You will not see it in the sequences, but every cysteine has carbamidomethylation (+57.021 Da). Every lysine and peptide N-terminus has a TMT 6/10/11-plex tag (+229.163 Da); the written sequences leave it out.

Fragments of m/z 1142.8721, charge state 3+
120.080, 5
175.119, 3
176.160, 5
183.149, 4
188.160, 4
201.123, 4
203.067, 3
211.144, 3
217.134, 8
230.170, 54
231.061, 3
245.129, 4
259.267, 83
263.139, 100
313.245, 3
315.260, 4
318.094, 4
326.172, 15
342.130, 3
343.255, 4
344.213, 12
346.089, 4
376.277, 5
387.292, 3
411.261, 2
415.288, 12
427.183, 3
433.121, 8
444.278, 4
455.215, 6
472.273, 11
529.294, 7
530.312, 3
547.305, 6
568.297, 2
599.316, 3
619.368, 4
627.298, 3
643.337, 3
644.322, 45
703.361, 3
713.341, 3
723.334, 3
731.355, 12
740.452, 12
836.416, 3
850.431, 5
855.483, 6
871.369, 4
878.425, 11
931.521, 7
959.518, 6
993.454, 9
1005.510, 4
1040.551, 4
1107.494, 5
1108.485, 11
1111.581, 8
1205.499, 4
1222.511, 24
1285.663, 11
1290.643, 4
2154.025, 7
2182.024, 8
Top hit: NQGN[+0.9840]SFNDDPFANDGKPIDISDDDLPF
Match probability: 90%
Formula: C144[13C]8H222N34[15N]2O54; Theoretical neutral mass: 3425.5941 Da; Error: +0.1 ppm; Share of listed intensity explained: 54%; Backbone bonds with an ion: 9 of 26; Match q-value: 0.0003; Species: Bacillus subtilis
Annotation: immonium F = 120.08; whole tag = 230.17; y2-H2O = 245.13; y2 = 263.14; int(SDD) = 318.09; int(PID) = 326.17; b1 = 344.21; int(DDD) = 346.09; int(SDDD) = 433.12; a2 = 444.28; b2 = 472.27; b3 = 529.29; int(DGK) = 530.31; b4-NH3 = 627.30; b4 = 644.32; a5 = 703.36; b5-H2O = 713.34; b5 = 731.36; a6 = 850.43; b6 = 878.43; b8 = 1107.49; b9-NH3 = 1205.50; b9 = 1222.51

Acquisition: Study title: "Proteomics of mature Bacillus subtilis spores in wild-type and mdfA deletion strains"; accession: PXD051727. Source species: Bacillus subtilis PY79. The sample: strain: PY79; material: mature spores; extract: high pH reversed-phase peptide fraction; fraction: 1. The protein sample was treated with trypsin for digestion. Tandem mass spectra were obtained on Orbitrap Fusion.